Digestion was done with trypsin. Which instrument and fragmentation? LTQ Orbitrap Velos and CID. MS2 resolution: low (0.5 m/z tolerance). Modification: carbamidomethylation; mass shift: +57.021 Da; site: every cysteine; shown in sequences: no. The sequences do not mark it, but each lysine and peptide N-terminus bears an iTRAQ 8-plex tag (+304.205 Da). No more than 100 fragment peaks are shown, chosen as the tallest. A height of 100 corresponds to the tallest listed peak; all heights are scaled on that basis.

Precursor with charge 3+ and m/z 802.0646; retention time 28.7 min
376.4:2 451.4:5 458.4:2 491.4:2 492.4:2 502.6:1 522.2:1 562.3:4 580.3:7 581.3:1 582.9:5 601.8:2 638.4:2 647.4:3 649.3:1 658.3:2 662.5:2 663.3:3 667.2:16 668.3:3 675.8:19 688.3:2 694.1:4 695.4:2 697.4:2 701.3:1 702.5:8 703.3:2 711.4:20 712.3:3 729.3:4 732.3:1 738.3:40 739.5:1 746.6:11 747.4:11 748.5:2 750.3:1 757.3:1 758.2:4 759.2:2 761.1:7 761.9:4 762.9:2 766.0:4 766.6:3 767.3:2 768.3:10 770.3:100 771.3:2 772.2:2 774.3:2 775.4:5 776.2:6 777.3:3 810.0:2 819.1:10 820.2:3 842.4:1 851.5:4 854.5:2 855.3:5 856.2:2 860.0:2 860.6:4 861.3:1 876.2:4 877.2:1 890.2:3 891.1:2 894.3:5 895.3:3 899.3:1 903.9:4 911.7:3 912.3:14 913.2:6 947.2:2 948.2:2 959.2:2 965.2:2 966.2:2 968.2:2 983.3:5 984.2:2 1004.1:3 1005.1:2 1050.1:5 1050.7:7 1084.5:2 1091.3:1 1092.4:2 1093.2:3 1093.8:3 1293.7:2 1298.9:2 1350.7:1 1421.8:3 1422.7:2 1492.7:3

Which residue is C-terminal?
Lysine (K)

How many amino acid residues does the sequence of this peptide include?
Residue count: 18.

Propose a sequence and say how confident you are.
ADATLNNCEGAAGSTSEK [high]

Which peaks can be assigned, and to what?
  580.3 y2
  581.3 y2 isotope
  663.3 b4
  667.2 y3
  668.3 y3 isotope
  675.8 b10++
  711.4 b11++
  738.3 b12-H2O++ or b12-NH3++
  746.6 b12++
  768.3 y4
  775.4 b13++
  776.2 b5
  777.3 b5 isotope
  819.1 b14++
  855.3 y5
  856.2 y5 isotope
  890.2 b6
  891.1 b6 isotope
  894.3 y6-H2O
  912.3 y6
  913.2 y6 isotope
  983.3 y7
  984.2 y7 isotope

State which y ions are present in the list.
y2, y3, y4, y5, y6 and y7.

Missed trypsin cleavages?
There are none.

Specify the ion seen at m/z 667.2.
At m/z 667.2: y3, corresponding to the last 3 residues (SEK), charge 1+.

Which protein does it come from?
AN1-type zinc finger protein 5 (Zfand5, B5DF11, Rattus norvegicus), residues 69 to 86.